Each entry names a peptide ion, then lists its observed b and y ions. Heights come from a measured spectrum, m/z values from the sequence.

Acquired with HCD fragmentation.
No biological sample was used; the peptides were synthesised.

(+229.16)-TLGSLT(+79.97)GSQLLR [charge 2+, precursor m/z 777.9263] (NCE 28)
(673.399; 100) y6
(175.119; 33) y1
(331.218; 29) b1
(444.302; 20) b2
(701.440; 13) b5
(588.355; 11) b4
(288.203; 8) y2
(401.287; 8) y3
(501.323; 7) b3
(529.346; 5) y4
(616.378; 5) y5
(1111.551; 5) y10
(1380.734; 5) b11
(1224.635; 4) y11
(1267.650; 3) b10

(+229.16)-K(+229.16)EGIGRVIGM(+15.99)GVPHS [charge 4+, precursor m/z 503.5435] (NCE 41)
(456.962; 100) b9 3+
(524.981; 65) b11 3+
(505.974; 41) b10 3+
(340.162; 33) y3
(243.109; 31) y2
(322.147; 27) y6 2+
(367.238; 24) b6 3+
(358.739; 20) b2 2+
(443.792; 18) b4 2+
(294.218; 14) b1 2+
(387.250; 14) b3 2+
(472.302; 12) b5 2+
(786.968; 12) b11 2+
(437.955; 10) b8 3+
(684.940; 10) b9 2+
(400.261; 6) b7 3+
(558.004; 6) b12 3+
(587.428; 6) b1
(106.050; 4) y1
(550.353; 4) b6 2+
(758.458; 4) b10 2+
(496.251; 2) y5
(599.887; 2) b7 2+

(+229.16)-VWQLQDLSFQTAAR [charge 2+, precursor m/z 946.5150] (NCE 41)
(329.239; 100) b1
(643.377; 56) b3
(893.484; 55) y8
(175.119; 45) y1
(515.318; 41) b2
(999.546; 29) b6
(756.461; 19) b4
(780.400; 12) y7
(1249.654; 11) y11
(317.193; 10) y3
(418.241; 10) y4
(1008.511; 10) y9
(1136.569; 9) y10
(1563.791; 9) y13
(693.368; 8) y6
(884.519; 8) b5
(246.156; 7) y2
(546.299; 7) y5
(1112.630; 5) b7
(1377.712; 5) y12
(1199.662; 4) b8

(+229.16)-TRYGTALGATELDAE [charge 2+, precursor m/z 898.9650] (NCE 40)
(525.301; 100) b8 2+
(560.819; 79) b9 2+
(675.864; 64) b11 2+
(611.343; 60) b10 2+
(148.060; 54) y1
(789.920; 36) b13 2+
(219.098; 34) y2
(496.790; 27) b7 2+
(879.489; 20) b6
(1049.594; 20) b8
(487.319; 14) b2
(1350.721; 12) b11
(1120.631; 11) b9
(331.218; 10) b1
(732.406; 10) b12 2+
(992.573; 10) b7
(1221.679; 6) b10
(808.451; 4) b5
(334.124; 3) y3
(707.404; 2) b4

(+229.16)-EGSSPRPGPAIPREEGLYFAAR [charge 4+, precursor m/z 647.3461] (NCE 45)
(175.119; 100) y1
(590.298; 45) b4
(503.266; 33) b3
(872.462; 32) y16 2+
(583.312; 29) b10 2+
(797.430; 26) y7
(499.267; 25) b8 2+
(422.230; 19) b6 2+
(464.262; 17) y4
(627.325; 17) y5
(639.854; 17) b11 2+
(1055.516; 17) y9
(926.473; 16) y8
(359.213; 14) b1
(416.234; 14) b2
(616.325; 14) b16 3+
(317.193; 11) y3
(795.425; 11) y14 2+
(654.838; 10) y11 2+
(654.020; 9) b17 3+
(708.374; 9) b18 3+
(823.936; 9) y15 2+
(246.156; 8) y2
(740.409; 7) y6
(1094.579; 7) b9
(597.318; 6) b15 3+
(687.351; 6) b5
(757.397; 6) b19 3+
(554.304; 5) b14 3+
(743.391; 5) y21 3+
(746.899; 5) y13 2+
(606.312; 4) y10 2+
(711.380; 4) y12 2+
(547.793; 3) b9 2+

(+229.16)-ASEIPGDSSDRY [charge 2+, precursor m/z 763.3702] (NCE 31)
(627.273; 100) y5
(630.366; 94) b4
(517.282; 83) b3
(896.374; 67) y8
(899.467; 66) b7
(338.182; 43) y2
(1188.558; 24) b10
(672.833; 23) b11 2+
(1225.533; 23) y11
(1009.458; 22) y9
(301.207; 19) b1
(388.239; 10) b2
(986.499; 6) b8
(1138.501; 6) y10
(784.440; 5) b6
(799.322; 4) y7
(727.419; 3) b5
(742.300; 3) y6
(1073.531; 3) b9
(453.209; 2) y3
(540.241; 2) y4
(182.081; 1) y1